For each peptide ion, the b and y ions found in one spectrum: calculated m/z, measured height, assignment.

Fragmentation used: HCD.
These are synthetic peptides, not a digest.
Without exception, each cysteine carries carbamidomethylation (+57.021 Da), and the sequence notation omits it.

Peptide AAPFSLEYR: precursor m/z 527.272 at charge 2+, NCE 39
#1 mass=143.081 height=7 ion=b2
#2 mass=175.119 height=14 ion=y1
#3 mass=240.134 height=1 ion=b3
#4 mass=338.182 height=41 ion=y2
#5 mass=456.235 height=8 ion=y7^2+
#6 mass=467.225 height=9 ion=y3
#7 mass=580.309 height=13 ion=y4
#8 mass=667.341 height=100 ion=y5
#9 mass=814.409 height=75 ion=y6
#10 mass=911.462 height=20 ion=y7

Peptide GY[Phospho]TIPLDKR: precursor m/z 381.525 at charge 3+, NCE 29
#1 mass=175.119 height=65 ion=y1
#2 mass=301.058 height=36 ion=b2
#3 mass=303.214 height=100 ion=y2
#4 mass=314.692 height=95 ion=y5^2+
#5 mass=402.106 height=70 ion=b3
#6 mass=418.241 height=72 ion=y3
#7 mass=515.190 height=23 ion=b4
#8 mass=531.325 height=64 ion=y4
#9 mass=628.378 height=97 ion=y5

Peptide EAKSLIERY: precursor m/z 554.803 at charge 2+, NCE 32
#1 mass=182.081 height=8 ion=y1
#2 mass=201.087 height=2 ion=b2
#3 mass=329.182 height=2 ion=b3
#4 mass=338.182 height=8 ion=y2
#5 mass=416.214 height=4 ion=b4
#6 mass=454.764 height=20 ion=y7^2+
#7 mass=464.267 height=14 ion=b8^2+
#8 mass=467.225 height=18 ion=y3
#9 mass=490.282 height=6 ion=y8^2+
#10 mass=580.309 height=34 ion=y4
#11 mass=693.393 height=37 ion=y5
#12 mass=780.425 height=100 ion=y6
#13 mass=908.520 height=14 ion=y7

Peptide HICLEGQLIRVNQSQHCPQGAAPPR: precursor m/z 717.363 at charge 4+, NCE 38
#1 mass=175.119 height=13 ion=y1
#2 mass=251.150 height=43 ion=b2
#3 mass=272.172 height=4 ion=y2
#4 mass=369.224 height=24 ion=y3
#5 mass=397.219 height=9 ion=y8^2+
#6 mass=411.181 height=5 ion=b3
#7 mass=440.262 height=9 ion=y4
#8 mass=477.235 height=2 ion=y9^2+
#9 mass=511.299 height=6 ion=y5
#10 mass=524.265 height=5 ion=b4
#11 mass=545.764 height=3 ion=y10^2+
#12 mass=568.320 height=35 ion=y6
#13 mass=610.832 height=3 ion=b10^2+
#14 mass=653.308 height=7 ion=b5
#15 mass=660.366 height=2 ion=b11^2+
#16 mass=696.379 height=11 ion=y7
#17 mass=710.329 height=2 ion=b6
#18 mass=717.388 height=22 ion=b12^2+
#19 mass=781.417 height=5 ion=b13^2+
#20 mass=793.432 height=100 ion=y8
#21 mass=819.424 height=2 ion=y22^3+
#22 mass=823.894 height=2 ion=y15^2+
#23 mass=824.933 height=7 ion=b14^2+
#24 mass=838.388 height=5 ion=b7
#25 mass=888.962 height=8 ion=b15^2+
#26 mass=951.472 height=3 ion=b8
#27 mass=953.462 height=22 ion=y9
#28 mass=957.492 height=2 ion=b16^2+
#29 mass=958.487 height=3 ion=y17^2+
#30 mass=1015.029 height=2 ion=y18^2+
#31 mass=1064.556 height=1 ion=b9
#32 mass=1090.521 height=5 ion=y10
#33 mass=1107.569 height=7 ion=y20^2+
#34 mass=1172.090 height=4 ion=y21^2+
#35 mass=1228.632 height=3 ion=y22^2+
#36 mass=1319.725 height=2 ion=b11
#37 mass=1433.768 height=2 ion=b12

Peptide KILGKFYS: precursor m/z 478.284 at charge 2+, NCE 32
#1 mass=106.050 height=13 ion=y1
#2 mass=242.186 height=26 ion=b2
#3 mass=269.113 height=35 ion=y2
#4 mass=344.231 height=9 ion=b6^2+
#5 mass=355.270 height=13 ion=b3
#6 mass=416.182 height=9 ion=y3
#7 mass=425.763 height=13 ion=b7^2+
#8 mass=540.387 height=17 ion=b5
#9 mass=544.277 height=22 ion=y4
#10 mass=601.298 height=52 ion=y5
#11 mass=687.455 height=13 ion=b6
#12 mass=714.382 height=100 ion=y6
#13 mass=827.466 height=43 ion=y7

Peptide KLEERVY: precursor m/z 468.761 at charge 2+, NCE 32
#1 mass=182.081 height=3 ion=y1
#2 mass=242.186 height=4 ion=b2
#3 mass=281.150 height=1 ion=y2
#4 mass=328.690 height=3 ion=b5^2+
#5 mass=371.229 height=1 ion=b3
#6 mass=378.224 height=1 ion=b6^2+
#7 mass=437.251 height=7 ion=y3
#8 mass=566.293 height=28 ion=y4
#9 mass=656.373 height=1 ion=b5
#10 mass=695.336 height=82 ion=y5
#11 mass=808.420 height=100 ion=y6

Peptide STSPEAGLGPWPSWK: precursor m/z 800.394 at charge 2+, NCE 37
#1 mass=147.113 height=11 ion=y1
#2 mass=189.087 height=4 ion=b2
#3 mass=333.192 height=19 ion=y2
#4 mass=373.172 height=1 ion=b4
#5 mass=420.224 height=11 ion=y3
#6 mass=517.277 height=100 ion=y4
#7 mass=662.838 height=3 ion=y12^2+
#8 mass=703.356 height=4 ion=y5
#9 mass=800.409 height=13 ion=y6
#10 mass=857.430 height=30 ion=y7
#11 mass=970.515 height=6 ion=y8
#12 mass=1027.536 height=20 ion=y9
#13 mass=1098.573 height=19 ion=y10
#14 mass=1227.616 height=7 ion=y11
#15 mass=1324.668 height=5 ion=y12

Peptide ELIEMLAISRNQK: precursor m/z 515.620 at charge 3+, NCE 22
#1 mass=243.134 height=10 ion=b2
#2 mass=373.219 height=2 ion=y6^2+
#3 mass=408.738 height=10 ion=y7^2+
#4 mass=465.280 height=17 ion=y8^2+
#5 mass=530.800 height=39 ion=y9^2+
#6 mass=595.322 height=100 ion=y10^2+
#7 mass=651.864 height=48 ion=y11^2+